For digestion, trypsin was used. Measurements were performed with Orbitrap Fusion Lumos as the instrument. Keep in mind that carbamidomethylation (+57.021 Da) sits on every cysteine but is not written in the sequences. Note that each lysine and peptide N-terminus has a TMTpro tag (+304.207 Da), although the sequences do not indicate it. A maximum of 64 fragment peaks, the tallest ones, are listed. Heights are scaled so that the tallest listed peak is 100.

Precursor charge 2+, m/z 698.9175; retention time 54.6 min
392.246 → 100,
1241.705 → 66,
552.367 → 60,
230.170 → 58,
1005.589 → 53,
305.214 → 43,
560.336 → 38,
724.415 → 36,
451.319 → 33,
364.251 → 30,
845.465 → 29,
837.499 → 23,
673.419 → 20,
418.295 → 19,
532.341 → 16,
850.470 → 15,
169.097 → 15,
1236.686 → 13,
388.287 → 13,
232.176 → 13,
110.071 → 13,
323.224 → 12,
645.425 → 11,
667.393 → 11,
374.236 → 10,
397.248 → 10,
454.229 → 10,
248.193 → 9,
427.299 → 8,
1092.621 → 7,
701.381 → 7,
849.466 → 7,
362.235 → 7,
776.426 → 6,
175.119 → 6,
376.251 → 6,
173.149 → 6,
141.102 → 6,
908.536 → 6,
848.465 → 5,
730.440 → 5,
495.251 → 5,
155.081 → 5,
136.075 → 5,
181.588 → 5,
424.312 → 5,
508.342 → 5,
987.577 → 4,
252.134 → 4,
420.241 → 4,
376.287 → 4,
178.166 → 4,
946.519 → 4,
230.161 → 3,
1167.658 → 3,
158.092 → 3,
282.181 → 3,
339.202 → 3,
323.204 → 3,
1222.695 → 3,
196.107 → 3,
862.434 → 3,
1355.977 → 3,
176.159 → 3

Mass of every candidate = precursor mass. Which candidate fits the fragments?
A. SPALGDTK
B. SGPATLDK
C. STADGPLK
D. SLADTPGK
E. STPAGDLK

Result: A, SPALGDTK.

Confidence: 99%
Peak assignments:
int(PA-28): 141.102
int(PA): 169.097
int(PAL): 282.181
tag ion: 305.214
int(PALG): 339.202
a1: 364.251
b1: 392.246
y1: 451.319
int(PALGD): 454.229
a3: 532.341
y2: 552.367
b3: 560.336
a4: 645.425
y3: 667.393
b4: 673.419
y4: 724.415
b5: 730.440
y5: 837.499
b6: 845.465
y6: 908.536
b7: 946.519
y7-18: 987.577
y7: 1005.589